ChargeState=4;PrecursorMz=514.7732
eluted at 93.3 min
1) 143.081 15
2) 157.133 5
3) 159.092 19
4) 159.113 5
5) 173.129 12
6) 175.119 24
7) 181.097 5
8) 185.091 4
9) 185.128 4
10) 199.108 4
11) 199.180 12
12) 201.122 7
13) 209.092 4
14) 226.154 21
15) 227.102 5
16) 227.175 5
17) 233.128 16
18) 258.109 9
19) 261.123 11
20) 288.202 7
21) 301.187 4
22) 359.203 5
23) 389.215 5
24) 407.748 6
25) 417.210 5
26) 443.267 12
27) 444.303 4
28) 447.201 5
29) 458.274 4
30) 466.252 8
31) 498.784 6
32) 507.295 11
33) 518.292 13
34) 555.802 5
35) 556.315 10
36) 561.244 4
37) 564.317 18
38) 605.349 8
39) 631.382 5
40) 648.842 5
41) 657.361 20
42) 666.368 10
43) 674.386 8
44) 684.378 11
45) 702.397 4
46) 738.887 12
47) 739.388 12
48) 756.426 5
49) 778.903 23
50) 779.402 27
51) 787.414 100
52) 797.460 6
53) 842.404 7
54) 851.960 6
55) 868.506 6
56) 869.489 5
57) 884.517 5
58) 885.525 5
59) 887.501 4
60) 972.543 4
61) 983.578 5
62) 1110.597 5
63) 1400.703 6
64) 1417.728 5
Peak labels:
* 175.119 = y1
* 444.303 = y3
* 407.748 = y6^2
* 885.525 = y7
* 443.267 = y7^2
* 507.295 = y8^2
* 564.317 = y9^2
* 657.361 = y10^2
* 738.887 = y11^2
* 787.414 = y12^2
* 143.081 = b2
* 258.109 = b3
* 556.315 = y4-NH3
* 684.378 = y5-NH3
* 797.460 = y6-NH3
* 868.506 = y7-NH3
* 498.784 = y8-NH3^2
* 1110.597 = y9-NH3
* 555.802 = y9-NH3^2
* 648.842 = y10-NH3^2
* 778.903 = y12-NH3^2
* 233.128 = b5-H2O^2
* 157.133 = AL-CO internal
* 185.128 = AL internal
* 226.154 = PK internal
* 261.123 = PY internal
* 389.215 = KPY internal
* 447.201 = PYW internal
* 561.244 = PYWN internal
* 159.092 = imm W
* 739.388 = y11^2 isotope
* 779.402 = y12-NH3^2 isotope
Top hit: AADPKPYWNQALQELRR
Confidence in the match: very high
Modified residues: none
Chemical formula: C92H142N28O26
Mass error: -0.6 ppm
Explained intensity: 69%
Bond coverage: 11 of 16
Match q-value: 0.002
Protein match: Fibroblast growth factor-binding protein 2 (FGFBP2, Q9BYJ0)
Position in protein: 85-101
Protein's organism: Homo sapiens
Peptide ends: one end was not made by the enzyme
Order taken from the database: P4-K5, L12-E14, L15-R16

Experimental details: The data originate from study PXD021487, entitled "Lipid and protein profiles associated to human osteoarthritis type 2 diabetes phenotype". Material from Homo sapiens was analysed. Recorded for this sample: material: cartilage tissue; clinical group: osteoarthritis; extract: tryptic peptide digest. The digestion used trypsin. The mass spectrometer used was Q Exactive, with HCD as the fragmentation method.